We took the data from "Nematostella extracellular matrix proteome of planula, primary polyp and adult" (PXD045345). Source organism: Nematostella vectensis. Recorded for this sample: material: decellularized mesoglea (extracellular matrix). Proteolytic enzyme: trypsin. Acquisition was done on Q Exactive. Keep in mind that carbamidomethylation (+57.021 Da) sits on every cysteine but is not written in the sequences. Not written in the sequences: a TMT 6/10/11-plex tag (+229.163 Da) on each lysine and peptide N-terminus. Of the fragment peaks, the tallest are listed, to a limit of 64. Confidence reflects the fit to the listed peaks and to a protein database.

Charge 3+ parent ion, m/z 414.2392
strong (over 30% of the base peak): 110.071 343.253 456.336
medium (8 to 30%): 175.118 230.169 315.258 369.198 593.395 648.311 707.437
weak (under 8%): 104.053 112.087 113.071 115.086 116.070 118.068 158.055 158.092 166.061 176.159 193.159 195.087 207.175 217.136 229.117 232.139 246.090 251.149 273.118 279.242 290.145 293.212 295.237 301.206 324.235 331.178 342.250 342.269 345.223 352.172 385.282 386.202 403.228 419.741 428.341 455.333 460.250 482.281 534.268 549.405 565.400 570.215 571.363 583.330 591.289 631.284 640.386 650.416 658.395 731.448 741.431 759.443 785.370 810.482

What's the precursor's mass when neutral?
Multiplying (m/z − 1.00728) by 3 gives a neutral mass of 1239.696 Da.

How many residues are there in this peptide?
9 amino acid residues.

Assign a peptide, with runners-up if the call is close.
IIHGGMIDR
ID confidence: very strong

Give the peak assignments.
175.118 → y1
290.145 → y2
403.228 → y3
534.268 → y4
591.289 → y5
648.311 → y6
785.370 → y7
343.253 → b1
456.336 → b2
593.395 → b3
650.416 → b4
707.437 → b5
419.741 → b6++
158.092 → y1-NH3
273.118 → y2-NH3
386.202 → y3-NH3
631.284 → y6-NH3
315.258 → a1
428.341 → a2
565.400 → a3
195.087 → internal HG
229.117 → internal ID
246.090 → internal GGM
251.149 → internal IH
104.053 → Imm-M
110.071 → Imm-H
112.087 → Imm-R-NH3
230.169 → tag ion

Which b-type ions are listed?
b1, b2, b3, b4, b5 and b6.

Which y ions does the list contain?
y1, y2, y3, y4, y5, y6 and y7.

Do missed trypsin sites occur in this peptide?
None present.

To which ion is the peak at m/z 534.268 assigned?
That peak, m/z 534.268, is y4: the last 4 residues (MIDR), charge 1+.